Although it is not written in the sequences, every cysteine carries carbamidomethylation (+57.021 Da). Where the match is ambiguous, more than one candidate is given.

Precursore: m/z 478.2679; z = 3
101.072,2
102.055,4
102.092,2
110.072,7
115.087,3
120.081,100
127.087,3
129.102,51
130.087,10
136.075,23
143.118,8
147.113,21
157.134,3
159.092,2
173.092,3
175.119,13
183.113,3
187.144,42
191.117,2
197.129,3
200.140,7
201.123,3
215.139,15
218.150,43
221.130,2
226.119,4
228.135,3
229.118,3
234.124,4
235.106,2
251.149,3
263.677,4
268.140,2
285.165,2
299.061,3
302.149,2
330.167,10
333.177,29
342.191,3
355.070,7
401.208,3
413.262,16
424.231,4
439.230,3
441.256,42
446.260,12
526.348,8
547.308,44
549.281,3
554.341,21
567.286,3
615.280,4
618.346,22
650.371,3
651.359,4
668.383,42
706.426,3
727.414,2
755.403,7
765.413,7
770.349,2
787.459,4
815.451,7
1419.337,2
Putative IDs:
#1 QRGVINFATIDAK - 0.99
Error: -1.1 ppm | Explained intensity: 82% | Bonds covered: 11 of 12 | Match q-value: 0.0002 | Precursor neutral mass: 1431.782 Da | Stretches of unproven order: Q1-R2
Fragment assignments:
  101.072 a1+
  120.081 imm F
  129.102 y1-H2O+
  130.087 y1-NH3+
  147.113 y1+
  173.092 internal AT
  187.144 internal TI-CO
  197.129 internal TI-H2O
  200.140 y2-H2O+
  201.123 y2-NH3+
  215.139 internal TI
  218.150 y2+
  221.130 b4++
  228.135 internal IN
  229.118 internal ID
  268.140 b2-NH3+
  285.165 b2+
  330.167 internal TID
  333.177 y3+
  342.191 b3+
  413.262 a4+
  424.231 b4-NH3+
  441.256 b4+
  446.260 y4+
  526.348 a5+
  547.308 y5+
  554.341 b5+
  618.346 y6+
  650.371 b6-H2O+
  651.359 b6-NH3+
  668.383 b6+
  765.413 y7+
  787.459 a7+
  815.451 b7+

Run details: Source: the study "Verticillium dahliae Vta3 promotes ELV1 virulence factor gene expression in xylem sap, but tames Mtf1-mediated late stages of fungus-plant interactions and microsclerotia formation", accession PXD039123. The sample under study is from Verticillium dahliae JR2. Experimental condition: strain: JR2; material: mycelium; medium: potato dextrose medium; time: 5 days growth; extract: GFP-Trap pull-down eluate. Peptides were produced with trypsin as the protease. Instrument of acquisition: Q Exactive HF. Where isotope peaks gave a fragment's charge, it was converted to its singly charged m/z.